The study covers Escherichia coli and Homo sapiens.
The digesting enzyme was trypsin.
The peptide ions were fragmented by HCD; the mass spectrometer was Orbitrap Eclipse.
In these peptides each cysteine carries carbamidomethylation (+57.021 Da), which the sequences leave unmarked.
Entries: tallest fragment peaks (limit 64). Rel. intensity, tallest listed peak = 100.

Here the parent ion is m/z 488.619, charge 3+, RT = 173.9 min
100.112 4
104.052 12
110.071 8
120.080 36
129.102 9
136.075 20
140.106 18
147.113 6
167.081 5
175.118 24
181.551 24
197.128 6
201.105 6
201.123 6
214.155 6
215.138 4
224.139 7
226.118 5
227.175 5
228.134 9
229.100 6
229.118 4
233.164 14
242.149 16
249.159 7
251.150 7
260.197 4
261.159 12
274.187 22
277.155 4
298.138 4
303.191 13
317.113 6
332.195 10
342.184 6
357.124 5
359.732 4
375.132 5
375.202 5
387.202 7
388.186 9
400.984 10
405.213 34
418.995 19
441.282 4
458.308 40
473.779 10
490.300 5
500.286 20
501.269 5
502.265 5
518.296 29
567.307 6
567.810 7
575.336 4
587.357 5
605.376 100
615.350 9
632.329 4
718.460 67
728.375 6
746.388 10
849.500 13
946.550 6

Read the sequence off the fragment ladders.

The precursor m/z of 488.619 at charge 3+ translates to a neutral mass of 1462.835 Da.

Reading from the C-terminal end, the y series starts at water plus a proton (19.018):
y1 175.118: +156.100 = R
y2 274.187: +99.069 = V
y? 458.308: +184.121 = maybe A + L/I; order not shown
y? 605.376: +147.068 = F
y? 718.460: +113.084 = L/I
y? 849.500: +131.040 = M
y? 946.550: +97.050 = P
Interval from the last y ion to the full peptide (MH+): 517.29 = residues not identified by this step

The b ladder begins at 1.007 (a proton) and is read from the N-terminus:
b2 242.149: +241.142 = maybe L/I + Q; order not shown
b3 405.213: +163.064 = Y
b4 518.296: +113.083 = L/I
b5 615.350: +97.054 = P
b6 746.388: +131.038 = M

These steps get as far as [241.142 Da]YLPMLF[184.121 Da]VR, leaving the gaps open. Each L may be isoleucine.

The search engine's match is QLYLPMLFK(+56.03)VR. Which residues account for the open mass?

241.142: QL, 241.143 by calculation
184.121: K(+56.03), 184.121 by calculation
The whole peptide comes to 1462.837 Da, against 1462.835 measured.

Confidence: 0.90
Fragment annotation: y1 +R 175.118, y2 +V 274.187, y3 +K(+56.03) 458.308, y4 +F 605.376, y4^2 303.191, y5 +L 718.460, y5^2 359.732, y6 +M 849.500, y7 +P 946.550, y7^2 473.779, b2 +QL 242.149, b3 +Y 405.213, b4 +L 518.296, b5 +P 615.350, b6 +M 746.388, y3-17 441.282, b2-18 224.139, b3-18 387.202, b3-17 388.186, b4-18 500.286, b4-17 501.269, b6-18 728.375, a2 214.155, a4 490.300, a5 587.357, internal PM-28 201.105, internal PM 229.100, internal LF-28 233.164, internal LY-28 249.159, internal LF 261.159, internal LY 277.155, internal FK(+56.03) 332.195, internal LPM 342.184, Imm-M 104.052, Imm-F 120.080, Imm-Y 136.075